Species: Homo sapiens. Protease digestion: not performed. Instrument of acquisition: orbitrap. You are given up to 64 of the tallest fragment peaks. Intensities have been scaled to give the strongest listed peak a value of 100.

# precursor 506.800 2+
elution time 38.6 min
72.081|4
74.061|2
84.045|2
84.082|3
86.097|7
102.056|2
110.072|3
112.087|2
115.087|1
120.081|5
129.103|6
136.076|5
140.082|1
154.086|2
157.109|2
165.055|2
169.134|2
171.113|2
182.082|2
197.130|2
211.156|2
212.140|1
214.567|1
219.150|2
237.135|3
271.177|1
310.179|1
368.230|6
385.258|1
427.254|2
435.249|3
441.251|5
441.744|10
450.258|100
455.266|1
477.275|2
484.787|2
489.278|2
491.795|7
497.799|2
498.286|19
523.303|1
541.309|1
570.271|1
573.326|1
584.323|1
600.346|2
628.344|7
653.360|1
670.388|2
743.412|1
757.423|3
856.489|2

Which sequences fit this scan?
{"RVSPTSPRL": "secure"}

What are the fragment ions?
y3 at 385.258, y5 at 573.326, y6 at 670.388, y7 at 757.423, y8 at 856.489, b5 at 541.309, b6 at 628.344, b8++ at 441.251, y2-NH3 at 271.177, y3-NH3 at 368.230, y4-NH3 at 455.266, y6-NH3 at 653.360, b5-H2O at 523.303, a6 at 600.346, p-H2O++ at 497.799, p-NH3++ at 498.286, Imm-V at 72.081, Imm-T at 74.061, Imm-L/I at 86.097, Imm-R-NH3 at 112.087

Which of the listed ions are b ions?
b5, b6 and b8.

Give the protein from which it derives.
A-kinase anchor protein 11 (AKAP11, Q9UKA4), residues 128 to 136.